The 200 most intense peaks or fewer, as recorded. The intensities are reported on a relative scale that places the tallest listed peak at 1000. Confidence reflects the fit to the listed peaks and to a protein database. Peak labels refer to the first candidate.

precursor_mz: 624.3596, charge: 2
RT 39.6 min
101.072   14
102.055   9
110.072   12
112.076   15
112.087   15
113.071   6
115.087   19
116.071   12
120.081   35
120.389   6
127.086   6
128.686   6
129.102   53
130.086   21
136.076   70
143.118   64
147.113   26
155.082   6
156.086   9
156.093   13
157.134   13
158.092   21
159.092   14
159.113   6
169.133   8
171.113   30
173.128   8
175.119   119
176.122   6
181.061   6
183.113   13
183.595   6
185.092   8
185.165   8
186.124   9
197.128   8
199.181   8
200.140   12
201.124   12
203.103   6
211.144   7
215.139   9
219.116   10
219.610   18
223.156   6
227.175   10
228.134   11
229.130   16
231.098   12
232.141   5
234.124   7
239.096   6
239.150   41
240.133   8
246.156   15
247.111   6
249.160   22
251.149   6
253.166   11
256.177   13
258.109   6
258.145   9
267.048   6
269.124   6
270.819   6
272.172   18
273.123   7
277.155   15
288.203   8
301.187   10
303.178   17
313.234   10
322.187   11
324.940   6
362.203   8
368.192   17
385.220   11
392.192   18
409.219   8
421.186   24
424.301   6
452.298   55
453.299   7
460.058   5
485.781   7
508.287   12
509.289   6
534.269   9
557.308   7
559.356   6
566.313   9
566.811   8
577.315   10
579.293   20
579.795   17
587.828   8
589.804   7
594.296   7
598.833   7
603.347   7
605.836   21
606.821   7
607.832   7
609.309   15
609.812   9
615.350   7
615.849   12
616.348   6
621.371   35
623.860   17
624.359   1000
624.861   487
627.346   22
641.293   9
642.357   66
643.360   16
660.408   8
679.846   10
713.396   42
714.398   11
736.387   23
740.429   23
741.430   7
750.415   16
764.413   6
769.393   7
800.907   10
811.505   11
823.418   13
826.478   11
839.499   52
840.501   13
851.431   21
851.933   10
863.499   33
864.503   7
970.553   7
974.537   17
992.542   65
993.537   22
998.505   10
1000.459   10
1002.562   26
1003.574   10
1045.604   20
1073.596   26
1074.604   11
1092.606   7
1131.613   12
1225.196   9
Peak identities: 102.055 (imm E) | 112.087 (imm R-NH3) | 136.076 (imm Y) | 158.092 (y1-NH3) | 175.119 (y1) | 176.122 (y1 isotope) | 229.130 (y2-NH3) | 239.150 (b2-NH3) | 246.156 (y2) | 256.177 (b2) | 362.203 (b6-NH3++) | 368.192 (b3-NH3) | 385.220 (b3) | 392.192 (y3-NH3) | 409.219 (y3) | 508.287 (y4) | 509.289 (y4 isotope) | 566.313 (y9-NH3++) | 566.811 (y9-NH3++ isotope) | 615.350 (precursor-H2O++) | 615.849 (precursor-NH3++) | 616.348 (precursor-NH3++ isotope) | 621.371 (y5) | 624.359 (precursor++) | 624.861 (precursor++ isotope) | 627.346 (b5) | 740.429 (b6) | 741.430 (b6 isotope) | 750.415 (y6) | 811.505 (a7) | 839.499 (b7) | 840.501 (b7 isotope) | 863.499 (y7) | 864.503 (y7 isotope) | 974.537 (y8-H2O) | 992.542 (y8) | 993.537 (y8 isotope) | 1002.562 (b8) | 1003.574 (b8 isotope) | 1045.604 (a9) | 1073.596 (b9) | 1074.604 (b9 isotope) | 1131.613 (y9-NH3)
Peptide call: VRELELVYAR
Certainty: 0.99
Other candidates: none found
Modified residues: none | Bond coverage: 8 of 9 | From protein: Major vault protein (MVP, Q14764) | Protein positions: 765-774

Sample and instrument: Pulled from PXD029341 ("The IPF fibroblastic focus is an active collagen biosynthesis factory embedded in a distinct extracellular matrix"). The sample was obtained from Homo sapiens. Conditions of this sample: material: lung tissue, laser capture microdissected; clinical group: non-fibrotic control. Protease: trypsin. The fragmentation method was HCD, and the measurements were made on Q Exactive HF.